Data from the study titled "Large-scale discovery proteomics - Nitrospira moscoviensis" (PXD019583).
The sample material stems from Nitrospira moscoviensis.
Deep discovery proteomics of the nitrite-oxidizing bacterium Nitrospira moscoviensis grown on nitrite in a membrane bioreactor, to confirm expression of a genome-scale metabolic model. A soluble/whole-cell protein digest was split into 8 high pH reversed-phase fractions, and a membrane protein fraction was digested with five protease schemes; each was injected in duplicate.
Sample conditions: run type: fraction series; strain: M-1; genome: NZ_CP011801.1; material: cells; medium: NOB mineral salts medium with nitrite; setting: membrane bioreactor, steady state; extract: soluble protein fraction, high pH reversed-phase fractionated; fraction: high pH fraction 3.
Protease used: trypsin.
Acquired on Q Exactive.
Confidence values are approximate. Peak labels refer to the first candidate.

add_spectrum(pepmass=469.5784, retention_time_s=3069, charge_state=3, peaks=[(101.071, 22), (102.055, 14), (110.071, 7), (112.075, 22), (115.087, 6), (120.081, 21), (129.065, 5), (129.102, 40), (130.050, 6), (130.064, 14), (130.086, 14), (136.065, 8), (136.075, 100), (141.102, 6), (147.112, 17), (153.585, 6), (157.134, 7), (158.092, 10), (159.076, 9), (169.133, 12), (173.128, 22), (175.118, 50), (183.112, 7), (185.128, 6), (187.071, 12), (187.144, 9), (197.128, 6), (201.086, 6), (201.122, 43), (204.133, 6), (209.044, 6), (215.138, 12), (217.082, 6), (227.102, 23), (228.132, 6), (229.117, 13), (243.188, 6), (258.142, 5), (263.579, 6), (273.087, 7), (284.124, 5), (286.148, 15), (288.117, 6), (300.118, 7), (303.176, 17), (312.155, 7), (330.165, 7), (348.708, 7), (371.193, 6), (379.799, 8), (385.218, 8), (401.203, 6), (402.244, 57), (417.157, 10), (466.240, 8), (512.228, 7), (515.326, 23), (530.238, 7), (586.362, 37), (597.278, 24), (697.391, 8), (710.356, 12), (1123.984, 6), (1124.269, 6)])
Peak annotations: 175.118 [y(1)], 303.176 [y(2)], 402.244 [y(3)], 515.326 [y(4)], 586.362 [y(5)], 215.138 [b(2)], 330.165 [b(3)], 401.203 [b(4)], 530.238 [b(5)], 158.092 [y(1)-NH3], 286.148 [y(2)-NH3], 385.218 [y(3)-NH3], 697.391 [y(6)-NH3], 197.128 [b(2)-H2O], 312.155 [b(3)-H2O], 512.228 [b(5)-H2O], 187.144 [a(2)], 157.134 [internal AI-CO], 159.076 [internal DA-CO], 185.128 [internal AI], 187.071 [internal DA], 201.086 [internal AE], 217.082 [internal TD], 228.132 [internal VQ], 288.117 [internal TDA], 417.157 [internal TDAE], 101.071 [Imm-Q], 102.055 [Imm-E], 136.075 [Imm-Y]
Potential peptides:
#1 LTDAEYQAIVQR (prob. 99%)
Modifications: none | Calculated mass: 1405.7201 Da | Precursor mass error: -4.8 ppm | Intensity explained: 54% | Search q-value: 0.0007 | Protein's organism: Nitrospira moscoviensis | Observed mass: 1405.713 Da | Residues whose order the peaks leave open: L1-T2, Y6-Q7